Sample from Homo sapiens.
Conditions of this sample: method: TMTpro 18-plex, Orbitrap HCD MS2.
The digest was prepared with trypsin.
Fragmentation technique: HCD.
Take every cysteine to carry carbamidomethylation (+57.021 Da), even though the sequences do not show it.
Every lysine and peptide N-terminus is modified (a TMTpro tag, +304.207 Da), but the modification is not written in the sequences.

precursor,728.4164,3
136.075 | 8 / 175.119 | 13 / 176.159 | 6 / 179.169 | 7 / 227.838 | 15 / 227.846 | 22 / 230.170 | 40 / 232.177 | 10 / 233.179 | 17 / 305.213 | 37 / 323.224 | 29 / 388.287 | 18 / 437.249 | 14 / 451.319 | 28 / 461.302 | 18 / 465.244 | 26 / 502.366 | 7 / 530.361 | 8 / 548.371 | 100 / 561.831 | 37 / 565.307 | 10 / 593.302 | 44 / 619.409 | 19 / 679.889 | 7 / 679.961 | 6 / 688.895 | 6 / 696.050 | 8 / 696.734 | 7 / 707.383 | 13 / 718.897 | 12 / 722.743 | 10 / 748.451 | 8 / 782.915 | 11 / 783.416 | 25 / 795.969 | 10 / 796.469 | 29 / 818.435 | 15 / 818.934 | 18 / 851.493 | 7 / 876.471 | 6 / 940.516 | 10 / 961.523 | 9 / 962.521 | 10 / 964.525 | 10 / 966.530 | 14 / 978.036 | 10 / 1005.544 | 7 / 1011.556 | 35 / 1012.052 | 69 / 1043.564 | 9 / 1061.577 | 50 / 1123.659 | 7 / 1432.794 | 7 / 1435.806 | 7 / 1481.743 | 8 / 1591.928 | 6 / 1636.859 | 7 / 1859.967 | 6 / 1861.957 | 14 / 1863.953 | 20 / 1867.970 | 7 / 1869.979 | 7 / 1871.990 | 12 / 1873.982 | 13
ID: CQPKPSEEAPK [very high, 99%]
Modified residues: only the fixed ones; Monoisotopic mass: 2182.2238 Da; Precursor mass error: +1.6 ppm; Matched intensity: 43%; Bonds covered: 8 of 10; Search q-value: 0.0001; From protein: Coiled-coil domain-containing protein 86 (CCDC86, Q9H6F5); Location: 116-126; Residues whose order the peaks leave open: P3-K4, S6-E7
Annotation: 305.213 tag ion | 437.249 a1+ | 451.319 y1+ | 465.244 b1+ | 530.361 y2-H2O+ | 548.371 y2+ | 561.831 b4++ | 565.307 a2+ | 593.302 b2+ | 619.409 y3+ | 722.743 precursor-NH3+++ | 748.451 y4+ | 782.915 b8++ | 795.969 y9++ | 818.435 b9++ | 818.934 b9++ iso1 | 851.493 y10-NH3++ | 964.525 y6+ | 1043.564 y7-H2O+ | 1061.577 y7+